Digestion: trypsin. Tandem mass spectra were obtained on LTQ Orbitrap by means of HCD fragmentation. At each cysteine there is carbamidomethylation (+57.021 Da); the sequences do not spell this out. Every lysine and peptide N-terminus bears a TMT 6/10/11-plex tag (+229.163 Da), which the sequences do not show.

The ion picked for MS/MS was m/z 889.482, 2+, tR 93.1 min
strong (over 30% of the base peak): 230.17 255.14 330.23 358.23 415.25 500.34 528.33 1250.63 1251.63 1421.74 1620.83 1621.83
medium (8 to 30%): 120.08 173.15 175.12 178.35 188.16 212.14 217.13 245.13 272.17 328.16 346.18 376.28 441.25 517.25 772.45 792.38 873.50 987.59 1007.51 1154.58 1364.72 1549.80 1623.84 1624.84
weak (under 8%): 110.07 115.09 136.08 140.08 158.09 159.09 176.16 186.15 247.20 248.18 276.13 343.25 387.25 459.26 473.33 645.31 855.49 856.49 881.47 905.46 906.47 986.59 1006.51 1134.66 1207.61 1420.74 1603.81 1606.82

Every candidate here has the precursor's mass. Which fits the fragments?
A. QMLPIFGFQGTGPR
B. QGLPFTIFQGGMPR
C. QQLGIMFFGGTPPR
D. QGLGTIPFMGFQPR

It's B: QGLPFTIFQGGMPR.

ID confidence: almost certain, 99%
Peaks accounted for: 120.08 [imm F], 158.09 [y_1-NH3], 175.12 [y_1], 217.13 [int PF-CO], 230.17 [intact tag], 245.13 [int PF], 255.14 [y_2-NH3], 272.17 [y_2], 276.13 [int FQ], 328.16 [int PFT-H2O], 330.23 [a_1], 346.18 [int PFT], 358.23 [b_1], 387.25 [a_2], 415.25 [b_2], 459.26 [int LPFT], 500.34 [a_3], 517.25 [y_5], 528.33 [b_3], 645.31 [y_6], 772.45 [b_5], 792.38 [y_7], 855.49 [b_6-H2O], 856.49 [b_6-H2O iso1], 873.50 [b_6], 905.46 [y_8], 906.47 [y_8 iso1], 986.59 [b_7], 1006.51 [y_9], 1007.51 [y_9 iso1], 1250.63 [y_11], 1420.74 [y_13]